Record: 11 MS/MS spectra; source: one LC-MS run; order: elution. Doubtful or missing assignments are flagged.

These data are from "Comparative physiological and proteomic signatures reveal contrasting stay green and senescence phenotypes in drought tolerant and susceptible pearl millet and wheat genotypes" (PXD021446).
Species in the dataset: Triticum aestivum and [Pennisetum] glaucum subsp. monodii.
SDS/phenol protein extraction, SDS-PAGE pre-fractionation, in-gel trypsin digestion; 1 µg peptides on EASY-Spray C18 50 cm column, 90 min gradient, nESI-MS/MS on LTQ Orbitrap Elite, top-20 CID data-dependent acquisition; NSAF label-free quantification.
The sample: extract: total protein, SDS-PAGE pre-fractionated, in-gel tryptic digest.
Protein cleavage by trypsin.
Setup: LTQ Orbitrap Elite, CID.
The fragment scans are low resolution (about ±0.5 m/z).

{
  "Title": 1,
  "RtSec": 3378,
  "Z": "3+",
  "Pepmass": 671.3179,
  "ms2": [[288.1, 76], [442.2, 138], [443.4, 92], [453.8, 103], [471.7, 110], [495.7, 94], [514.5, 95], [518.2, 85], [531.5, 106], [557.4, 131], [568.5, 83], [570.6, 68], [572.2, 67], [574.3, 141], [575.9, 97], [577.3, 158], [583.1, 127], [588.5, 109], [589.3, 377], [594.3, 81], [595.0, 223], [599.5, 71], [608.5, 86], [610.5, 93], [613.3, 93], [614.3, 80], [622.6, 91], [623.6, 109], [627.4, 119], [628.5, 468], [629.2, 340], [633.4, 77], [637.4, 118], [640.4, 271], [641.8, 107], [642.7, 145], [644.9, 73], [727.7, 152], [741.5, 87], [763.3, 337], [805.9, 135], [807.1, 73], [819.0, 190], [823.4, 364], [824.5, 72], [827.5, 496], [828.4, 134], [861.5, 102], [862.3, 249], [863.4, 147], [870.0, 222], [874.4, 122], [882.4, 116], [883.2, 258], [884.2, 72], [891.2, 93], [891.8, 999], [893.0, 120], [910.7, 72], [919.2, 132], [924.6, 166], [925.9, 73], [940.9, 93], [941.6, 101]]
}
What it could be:
1) MVQEAEK[Carbamyl]YKSEDEQVR (80%)
Observed mass: 2010.932 Da
Assignments: 862.3 [y7], 495.7 [y8(2+)], 577.3 [y9(2+)], 727.7 [y11(2+)], 763.3 [y12(2+)], 827.5 [y13(2+)], 891.8 [y14(2+)], 940.9 [y15(2+)], 575.9 [b9(2+)], 741.5 [b12(2+)], 805.9 [b13(2+)], 870.0 [b14(2+)], 863.4 [y7 M+1]

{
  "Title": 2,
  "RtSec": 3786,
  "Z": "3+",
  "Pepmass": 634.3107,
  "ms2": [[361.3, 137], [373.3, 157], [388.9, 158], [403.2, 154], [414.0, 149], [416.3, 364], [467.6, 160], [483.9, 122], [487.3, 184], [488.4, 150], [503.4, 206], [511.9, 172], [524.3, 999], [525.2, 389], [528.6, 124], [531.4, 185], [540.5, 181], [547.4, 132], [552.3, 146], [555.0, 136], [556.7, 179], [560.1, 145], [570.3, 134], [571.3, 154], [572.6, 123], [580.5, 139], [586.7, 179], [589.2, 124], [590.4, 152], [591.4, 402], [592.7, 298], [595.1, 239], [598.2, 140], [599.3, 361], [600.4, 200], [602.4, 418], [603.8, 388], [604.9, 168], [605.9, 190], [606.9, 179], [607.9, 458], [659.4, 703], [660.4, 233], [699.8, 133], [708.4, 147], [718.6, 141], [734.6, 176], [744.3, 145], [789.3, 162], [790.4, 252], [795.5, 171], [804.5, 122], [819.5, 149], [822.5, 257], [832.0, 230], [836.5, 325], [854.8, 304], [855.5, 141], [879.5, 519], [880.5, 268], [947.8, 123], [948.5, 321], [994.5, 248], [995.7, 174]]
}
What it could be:
1) ESESHK[Carbamyl]LPAGYGDAVAAR (90%)
Mass error: +1.5 ppm | Observed mass: 1899.910 Da
Assignments: 416.3 [y4], 487.3 [y5], 602.4 [y6], 659.4 [y7], 822.5 [y8], 879.5 [y9], 524.3 [y11(2+)], 591.4 [y17(3+)], 570.3 [b5], 511.9 [b9(2+)], 540.5 [b10(2+)], 804.5 [y8-18], 552.3 [b5-18], 836.5 [b7-18], 660.4 [y7 M+1], 880.5 [y9 M+1]

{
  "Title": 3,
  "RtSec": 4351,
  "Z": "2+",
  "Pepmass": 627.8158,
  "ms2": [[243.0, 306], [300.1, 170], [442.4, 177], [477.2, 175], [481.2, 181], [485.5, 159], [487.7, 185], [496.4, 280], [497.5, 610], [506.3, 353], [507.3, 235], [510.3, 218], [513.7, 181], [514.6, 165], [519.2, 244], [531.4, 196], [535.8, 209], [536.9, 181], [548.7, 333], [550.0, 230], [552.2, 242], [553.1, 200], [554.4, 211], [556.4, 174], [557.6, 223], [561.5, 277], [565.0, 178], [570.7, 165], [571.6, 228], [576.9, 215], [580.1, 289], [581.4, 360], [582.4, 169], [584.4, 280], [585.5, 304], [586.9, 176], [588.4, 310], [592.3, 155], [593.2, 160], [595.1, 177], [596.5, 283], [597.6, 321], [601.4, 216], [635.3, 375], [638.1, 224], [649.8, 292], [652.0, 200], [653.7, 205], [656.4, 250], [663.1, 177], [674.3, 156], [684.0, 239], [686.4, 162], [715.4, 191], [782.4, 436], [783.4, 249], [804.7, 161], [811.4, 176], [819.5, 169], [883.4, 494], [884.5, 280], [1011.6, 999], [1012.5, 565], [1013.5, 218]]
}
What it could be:
1) IEGATFEM[Oxidation]LAR with an M+1 precursor (99%)
Observed mass: 1253.617 Da (M+1 peak)
Assignments: 506.3 [y4], 635.3 [y5], 782.4 [y6], 883.4 [y7], 442.4 [y7(2+)], 1011.6 [y9], 243.0 [b2], 300.1 [b3], 783.4 [y6 M+1], 884.5 [y7 M+1], 1012.5 [y9 M+1]

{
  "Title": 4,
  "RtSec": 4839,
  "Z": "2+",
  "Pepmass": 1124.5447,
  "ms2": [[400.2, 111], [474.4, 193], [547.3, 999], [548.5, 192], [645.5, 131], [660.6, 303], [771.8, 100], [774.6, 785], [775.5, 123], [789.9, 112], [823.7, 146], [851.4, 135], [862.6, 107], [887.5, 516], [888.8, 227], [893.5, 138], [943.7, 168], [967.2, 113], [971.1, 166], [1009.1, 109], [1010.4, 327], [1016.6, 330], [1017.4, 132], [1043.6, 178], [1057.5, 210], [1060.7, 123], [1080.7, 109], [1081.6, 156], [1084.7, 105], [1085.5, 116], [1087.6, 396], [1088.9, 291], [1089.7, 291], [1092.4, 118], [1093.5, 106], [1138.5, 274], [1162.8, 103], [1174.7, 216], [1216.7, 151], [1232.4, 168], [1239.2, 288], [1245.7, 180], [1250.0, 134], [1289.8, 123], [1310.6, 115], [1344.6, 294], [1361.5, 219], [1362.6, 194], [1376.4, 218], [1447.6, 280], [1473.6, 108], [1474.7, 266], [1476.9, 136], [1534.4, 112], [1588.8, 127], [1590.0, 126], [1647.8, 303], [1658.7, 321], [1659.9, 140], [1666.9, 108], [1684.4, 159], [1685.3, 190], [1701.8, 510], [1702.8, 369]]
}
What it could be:
1) TK[Carbamyl]AEQSSEQEAEINIPFGAR (70%)
2) [Carbamyl]-TKAEQSSEQEAEINIPFGAR (15%)
Observed mass: 2247.075 Da
Assignments (best match): 547.3 [y5], 660.6 [y6], 774.6 [y7], 887.5 [y8], 1016.6 [y9], 1087.6 [y10], 1216.7 [y11], 1647.8 [y15], 1232.4 [b11], 1361.5 [b12], 1474.7 [b13], 1588.8 [b14], 1701.8 [b15], 851.4 [b15(2+)], 1344.6 [b12-17 or y12], 775.5 [y7 M+1], 1017.4 [y9 M+1], 1362.6 [b12 M+1], 1590.0 [b14 M+1], 1702.8 [b15 M+1]

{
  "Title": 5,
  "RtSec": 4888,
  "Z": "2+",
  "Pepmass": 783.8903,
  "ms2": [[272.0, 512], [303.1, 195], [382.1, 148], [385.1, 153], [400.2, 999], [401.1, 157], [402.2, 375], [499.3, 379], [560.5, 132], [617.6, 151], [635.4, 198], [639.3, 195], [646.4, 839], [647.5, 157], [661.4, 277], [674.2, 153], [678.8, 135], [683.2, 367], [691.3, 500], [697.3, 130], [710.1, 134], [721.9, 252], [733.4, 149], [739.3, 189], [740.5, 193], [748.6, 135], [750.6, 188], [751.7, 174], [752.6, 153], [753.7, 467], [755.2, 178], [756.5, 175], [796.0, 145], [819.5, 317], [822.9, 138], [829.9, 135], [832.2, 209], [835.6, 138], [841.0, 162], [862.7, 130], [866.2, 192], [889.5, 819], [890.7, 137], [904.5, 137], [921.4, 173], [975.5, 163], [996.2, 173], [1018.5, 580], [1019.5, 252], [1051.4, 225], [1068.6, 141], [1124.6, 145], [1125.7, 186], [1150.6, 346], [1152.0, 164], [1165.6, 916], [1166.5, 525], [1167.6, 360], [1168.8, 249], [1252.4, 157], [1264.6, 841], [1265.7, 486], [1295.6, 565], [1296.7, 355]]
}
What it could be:
1) MK[Carbamyl]VFEDQFVQPR (90%)
Mass error: -0.0 ppm | Observed mass: 1565.766 Da
Assignments: 272.0 [y2], 400.2 [y3], 499.3 [y4], 646.4 [y5], 889.5 [y7], 1018.5 [y8], 1165.6 [y9], 1264.6 [y10], 303.1 [b2], 402.2 [b3], 921.4 [b7], 1068.6 [b8], 1295.6 [b10], 385.1 [b3-17], 904.5 [b7-17], 1051.4 [b8-17], 401.1 [y3 M+1], 647.5 [y5 M+1], 890.7 [y7 M+1], 1019.5 [y8 M+1], 1166.5 [y9 M+1], 1265.7 [y10 M+1], 1296.7 [b10 M+1]

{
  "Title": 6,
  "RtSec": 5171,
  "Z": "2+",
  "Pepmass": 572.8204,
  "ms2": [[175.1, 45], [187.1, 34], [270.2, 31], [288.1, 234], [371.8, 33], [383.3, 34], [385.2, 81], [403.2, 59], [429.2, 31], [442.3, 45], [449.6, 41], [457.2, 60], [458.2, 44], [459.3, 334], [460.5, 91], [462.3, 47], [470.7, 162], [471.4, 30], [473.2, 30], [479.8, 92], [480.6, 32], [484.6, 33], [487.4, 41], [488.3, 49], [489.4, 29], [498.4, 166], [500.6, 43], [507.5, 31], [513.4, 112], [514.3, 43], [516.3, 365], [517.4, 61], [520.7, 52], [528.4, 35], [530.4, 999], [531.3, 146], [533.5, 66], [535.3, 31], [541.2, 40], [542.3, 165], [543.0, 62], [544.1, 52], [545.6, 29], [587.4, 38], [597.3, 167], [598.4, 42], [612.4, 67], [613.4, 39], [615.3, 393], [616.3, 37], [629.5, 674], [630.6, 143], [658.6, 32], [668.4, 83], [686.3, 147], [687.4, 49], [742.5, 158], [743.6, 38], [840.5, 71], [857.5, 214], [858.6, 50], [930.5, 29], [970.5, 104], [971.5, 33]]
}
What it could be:
1) DATDLVAK[Carbamyl]LR (90%)
Mass error: +1.3 ppm | Observed mass: 1143.626 Da
Assignments: 175.1 [y1], 459.3 [y3], 530.4 [y4], 629.5 [y5], 742.5 [y6], 371.8 [y6(2+)], 857.5 [y7], 479.8 [y8(2+)], 187.1 [b2], 288.1 [b3], 403.2 [b4], 516.3 [b5], 615.3 [b6], 686.3 [b7], 970.5 [b9], 442.3 [y3-17], 513.4 [y4-17], 612.4 [y5-17], 385.2 [b4-18], 498.4 [b5-18], 597.3 [b6-18], 668.4 [b7-18], 488.3 [a5], 587.4 [a6], 514.3 [y4-17 M+1], 517.4 [b5 M+1], 531.3 [y4 M+1], 598.4 [b6-18 M+1], 616.3 [b6 M+1], 630.6 [y5 M+1], 687.4 [b7 M+1], 743.6 [y6 M+1], 858.6 [y7 M+1], 971.5 [b9 M+1]

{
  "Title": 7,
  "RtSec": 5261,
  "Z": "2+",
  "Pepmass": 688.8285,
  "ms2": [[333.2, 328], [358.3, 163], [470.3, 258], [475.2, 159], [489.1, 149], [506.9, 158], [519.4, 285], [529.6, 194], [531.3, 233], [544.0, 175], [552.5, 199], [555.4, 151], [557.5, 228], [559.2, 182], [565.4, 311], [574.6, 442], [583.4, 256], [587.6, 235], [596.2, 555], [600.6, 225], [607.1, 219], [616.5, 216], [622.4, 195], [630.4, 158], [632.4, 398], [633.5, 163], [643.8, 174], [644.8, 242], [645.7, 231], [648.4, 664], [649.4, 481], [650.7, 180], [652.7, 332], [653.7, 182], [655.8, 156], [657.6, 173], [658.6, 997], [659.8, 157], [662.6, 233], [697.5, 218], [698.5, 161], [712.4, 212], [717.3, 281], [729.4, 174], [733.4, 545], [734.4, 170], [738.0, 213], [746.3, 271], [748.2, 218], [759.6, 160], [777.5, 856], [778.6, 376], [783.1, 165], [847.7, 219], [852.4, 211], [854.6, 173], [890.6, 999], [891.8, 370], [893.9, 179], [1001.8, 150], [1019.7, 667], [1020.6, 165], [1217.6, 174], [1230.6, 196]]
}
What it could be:
1) ADK[Carbamyl]ELEEWWK (90%)
Mass error: +1.2 ppm | Observed mass: 1375.642 Da
Assignments: 333.2 [y2], 519.4 [y3], 648.4 [y4], 777.5 [y5], 890.6 [y6], 1019.7 [y7], 596.2 [y8(2+)], 358.3 [b3], 729.4 [b6], 1230.6 [b9], 630.4 [y4-18], 470.3 [b4-17], 583.4 [b5-17], 712.4 [b6-17], 778.6 [y5 M+1], 1020.6 [y7 M+1]

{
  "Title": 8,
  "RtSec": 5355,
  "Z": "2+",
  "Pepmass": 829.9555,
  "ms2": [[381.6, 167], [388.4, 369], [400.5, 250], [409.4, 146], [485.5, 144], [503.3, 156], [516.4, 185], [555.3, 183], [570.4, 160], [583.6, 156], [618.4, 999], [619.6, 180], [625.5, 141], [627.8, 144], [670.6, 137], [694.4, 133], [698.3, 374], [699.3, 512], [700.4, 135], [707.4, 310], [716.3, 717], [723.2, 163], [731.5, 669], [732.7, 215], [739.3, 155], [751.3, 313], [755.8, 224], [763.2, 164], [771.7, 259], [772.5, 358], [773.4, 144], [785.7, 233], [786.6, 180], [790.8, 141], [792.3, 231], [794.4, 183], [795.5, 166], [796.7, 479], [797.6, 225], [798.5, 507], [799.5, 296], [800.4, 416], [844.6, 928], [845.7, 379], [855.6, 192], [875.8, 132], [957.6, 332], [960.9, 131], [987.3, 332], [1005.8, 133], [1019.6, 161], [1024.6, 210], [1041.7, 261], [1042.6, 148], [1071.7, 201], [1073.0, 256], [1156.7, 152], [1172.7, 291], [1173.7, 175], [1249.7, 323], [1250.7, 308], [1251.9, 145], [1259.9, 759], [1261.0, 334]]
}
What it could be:
1) DIK[Carbamyl]STNILLDENLK (80%)
2) [Carbamyl]-DIKSTNILLDENLK (10%)
Observed mass: 1657.896 Da
Assignments (best match): 503.3 [y4], 618.4 [y5], 731.5 [y6], 844.6 [y7], 957.6 [y8], 1071.7 [y9], 1172.7 [y10], 1259.9 [y11], 772.5 [y13(2+)], 1041.7 [b9], 1156.7 [b10], 570.4 [b5-18], 1024.6 [b9-17], 619.6 [y5 M+1], 732.7 [y6 M+1], 845.7 [y7 M+1], 1042.6 [b9 M+1], 1173.7 [y10 M+1], 1261.0 [y11 M+1]

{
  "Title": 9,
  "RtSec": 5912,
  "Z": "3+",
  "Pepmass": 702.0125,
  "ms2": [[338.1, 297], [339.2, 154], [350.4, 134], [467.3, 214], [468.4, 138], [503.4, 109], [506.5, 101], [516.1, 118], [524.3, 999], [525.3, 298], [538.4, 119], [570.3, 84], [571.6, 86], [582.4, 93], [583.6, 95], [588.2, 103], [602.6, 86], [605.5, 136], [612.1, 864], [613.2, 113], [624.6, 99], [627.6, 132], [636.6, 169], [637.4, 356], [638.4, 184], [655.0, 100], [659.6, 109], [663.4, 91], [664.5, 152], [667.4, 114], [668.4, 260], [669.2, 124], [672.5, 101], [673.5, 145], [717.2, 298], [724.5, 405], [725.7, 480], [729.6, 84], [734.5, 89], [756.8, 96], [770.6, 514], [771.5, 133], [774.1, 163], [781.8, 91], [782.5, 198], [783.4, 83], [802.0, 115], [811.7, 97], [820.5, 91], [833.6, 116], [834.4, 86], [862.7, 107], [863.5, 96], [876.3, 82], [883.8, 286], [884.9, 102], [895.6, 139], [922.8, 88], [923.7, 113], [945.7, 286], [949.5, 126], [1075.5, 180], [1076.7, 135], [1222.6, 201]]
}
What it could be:
1) NTADTTIYSIEK[Carbamyl]SLGEYR (90%)
Mass error: +1.7 ppm | Observed mass: 2103.016 Da
Assignments: 338.1 [y2], 467.3 [y3], 524.3 [y4], 637.4 [y5], 724.5 [y6], 895.6 [y7], 503.4 [b5], 605.5 [b11(2+)], 734.5 [b13(2+)], 949.5 [b9-18], 725.7 [b13-18(2+)], 525.3 [y4 M+1], 638.4 [y5 M+1]

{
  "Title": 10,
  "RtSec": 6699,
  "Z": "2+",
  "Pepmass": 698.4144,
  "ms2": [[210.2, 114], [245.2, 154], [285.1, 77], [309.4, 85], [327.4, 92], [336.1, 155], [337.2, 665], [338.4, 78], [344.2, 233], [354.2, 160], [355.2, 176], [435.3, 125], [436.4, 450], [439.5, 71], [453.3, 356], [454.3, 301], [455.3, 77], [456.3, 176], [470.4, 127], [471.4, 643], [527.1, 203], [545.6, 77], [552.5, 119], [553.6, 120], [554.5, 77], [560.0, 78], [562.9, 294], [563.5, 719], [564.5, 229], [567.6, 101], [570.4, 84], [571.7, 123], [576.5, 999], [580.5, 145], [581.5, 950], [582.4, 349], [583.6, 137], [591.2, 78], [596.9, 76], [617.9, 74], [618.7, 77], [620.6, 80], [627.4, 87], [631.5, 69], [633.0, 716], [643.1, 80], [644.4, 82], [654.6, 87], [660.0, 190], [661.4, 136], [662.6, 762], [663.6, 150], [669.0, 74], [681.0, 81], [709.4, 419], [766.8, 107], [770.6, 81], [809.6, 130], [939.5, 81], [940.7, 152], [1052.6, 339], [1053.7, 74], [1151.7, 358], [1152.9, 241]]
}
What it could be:
1) [Carbamyl]-NGIKPSELGLVLL (65%)
Observed mass: 1394.814 Da
Assignments: 245.2 [y2], 344.2 [y3], 627.4 [y6], 940.7 [y9], 456.3 [b4], 939.5 [b9], 470.4 [b9(2+)], 1052.6 [b10], 1151.7 [b11], 576.5 [b11(2+)], 633.0 [b12(2+)], 1053.7 [b10 M+1], 1152.9 [b11 M+1]

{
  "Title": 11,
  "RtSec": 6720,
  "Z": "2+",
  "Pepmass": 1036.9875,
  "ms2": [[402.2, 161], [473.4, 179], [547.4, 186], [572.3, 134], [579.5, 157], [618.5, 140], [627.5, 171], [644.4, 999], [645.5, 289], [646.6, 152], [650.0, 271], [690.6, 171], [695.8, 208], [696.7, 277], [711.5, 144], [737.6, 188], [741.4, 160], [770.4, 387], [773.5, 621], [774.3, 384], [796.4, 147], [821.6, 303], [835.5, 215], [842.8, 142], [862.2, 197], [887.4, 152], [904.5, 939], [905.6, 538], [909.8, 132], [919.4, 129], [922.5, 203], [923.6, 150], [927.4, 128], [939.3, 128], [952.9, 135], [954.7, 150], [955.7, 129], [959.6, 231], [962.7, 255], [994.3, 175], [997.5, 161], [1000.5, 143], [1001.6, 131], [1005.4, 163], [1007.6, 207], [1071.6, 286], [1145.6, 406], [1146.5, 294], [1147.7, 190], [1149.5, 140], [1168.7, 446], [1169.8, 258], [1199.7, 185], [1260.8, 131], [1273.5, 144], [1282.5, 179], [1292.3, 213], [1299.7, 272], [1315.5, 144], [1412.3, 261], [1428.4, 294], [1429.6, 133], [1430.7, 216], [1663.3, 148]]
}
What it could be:
1) MGFTDDFLLQMEPLMQR with an M+1 precursor (75%)
Observed mass: 2071.960 Da (M+1 peak)
Assignments: 547.4 [y4], 644.4 [y5], 773.5 [y6], 904.5 [y7], 1145.6 [y9], 927.4 [b8], 1168.7 [b10], 1299.7 [b11], 796.4 [b7-18], 645.5 [y5 M+1], 774.3 [y6 M+1], 905.6 [y7 M+1], 1146.5 [y9 M+1], 1169.8 [b10 M+1]